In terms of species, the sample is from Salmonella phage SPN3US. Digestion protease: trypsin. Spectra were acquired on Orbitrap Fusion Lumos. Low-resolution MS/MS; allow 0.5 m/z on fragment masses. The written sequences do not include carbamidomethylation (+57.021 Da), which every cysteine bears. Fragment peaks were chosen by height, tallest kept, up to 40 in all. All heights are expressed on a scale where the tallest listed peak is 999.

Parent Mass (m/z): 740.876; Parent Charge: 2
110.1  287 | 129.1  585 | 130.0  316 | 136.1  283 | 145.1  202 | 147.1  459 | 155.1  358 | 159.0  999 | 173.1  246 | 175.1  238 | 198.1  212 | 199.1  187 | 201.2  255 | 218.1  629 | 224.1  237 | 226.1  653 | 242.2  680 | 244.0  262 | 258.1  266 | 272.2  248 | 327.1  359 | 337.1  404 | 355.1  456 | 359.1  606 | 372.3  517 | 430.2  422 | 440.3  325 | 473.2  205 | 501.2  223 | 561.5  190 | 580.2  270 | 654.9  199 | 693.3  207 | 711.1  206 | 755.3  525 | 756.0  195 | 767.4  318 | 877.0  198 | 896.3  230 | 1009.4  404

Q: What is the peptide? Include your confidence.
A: TAWLLEHEAPDAK
Match confidence: confident
Other candidates: none close

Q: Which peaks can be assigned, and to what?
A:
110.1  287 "H immonium" | 129.1  585 "y1-H2O" | 130.0  316 "?" | 136.1  283 "?" | 145.1  202 "a2" | 147.1  459 "y1" | 155.1  358 "b2-H2O" | 159.0  999 "W immonium" | 173.1  246 "b2" | 175.1  238 "?" | 198.1  212 "?" | 199.1  187 "?" | 201.2  255 "?" | 218.1  629 "y2" | 224.1  237 "?" | 226.1  653 "?" | 242.2  680 "?" | 244.0  262 "?" | 258.1  266 "?" | 272.2  248 "?" | 327.1  359 "?" | 337.1  404 "?" | 355.1  456 "?" | 359.1  606 "b3" | 372.3  517 "?" | 430.2  422 "y4" | 440.3  325 "?" | 473.2  205 "?" | 501.2  223 "y5" | 561.5  190 "?" | 580.2  270 "?" | 654.9  199 "y11++" | 693.3  207 "?" | 711.1  206 "?" | 755.3  525 "?" | 756.0  195 "?" | 767.4  318 "y7" | 877.0  198 "?" | 896.3  230 "y8" | 1009.4  404 "y9"

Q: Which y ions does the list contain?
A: y1, y2, y4, y5, y7, y8, y9 and y11.

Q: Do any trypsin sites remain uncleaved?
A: There are none.

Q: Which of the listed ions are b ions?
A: b2 and b3.